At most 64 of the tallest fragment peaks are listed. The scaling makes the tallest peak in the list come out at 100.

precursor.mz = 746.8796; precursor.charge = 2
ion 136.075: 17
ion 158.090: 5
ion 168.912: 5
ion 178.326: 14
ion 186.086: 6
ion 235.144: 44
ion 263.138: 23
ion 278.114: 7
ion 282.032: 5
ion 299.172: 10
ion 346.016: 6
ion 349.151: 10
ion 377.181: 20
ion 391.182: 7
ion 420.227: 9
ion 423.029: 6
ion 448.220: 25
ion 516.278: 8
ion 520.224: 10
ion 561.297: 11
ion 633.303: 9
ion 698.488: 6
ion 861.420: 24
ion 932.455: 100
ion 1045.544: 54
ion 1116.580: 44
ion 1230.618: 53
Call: VYNAIADILEDEK
Confidence in the match: almost certain
Molecular formula: C66H105N15O24
Error: -0.7 ppm
Explained intensity: 90%
Protein: Peroxidase (FGENESH: predicted gene_3.362, A0A0K3CBX9)
Position in protein: 91-103
Species: Rhodotorula toruloides
Measured neutral mass: 1491.745 Da
Residues whose order the peaks leave open: V1-Y2, D7-I8, D11-K13
Annotation: y3 (391.182); y4 (520.224); y5 (633.303); y7 (861.420); y8 (932.455); y9 (1045.544); y10 (1116.580); y11 (1230.618); b2 (263.138); b3 (377.181); b4 (448.220); b5 (561.297); a2 (235.144); a4 (420.227); internal NA-28 (158.090); internal NA (186.086); internal YN (278.114); internal NAI (299.172); internal YNA (349.151); Y immonium (136.075)

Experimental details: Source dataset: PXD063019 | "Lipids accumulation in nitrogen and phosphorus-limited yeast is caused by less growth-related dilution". The study's record names Yarrowia lipolytica and Rhodotorula toruloides. The sample: strain: IFO0880; material: cells; method: label-free data-dependent acquisition, Orbitrap Fusion Lumos. Proteins were subjected to digestion with trypsin. Fragmentation was carried out by HCD.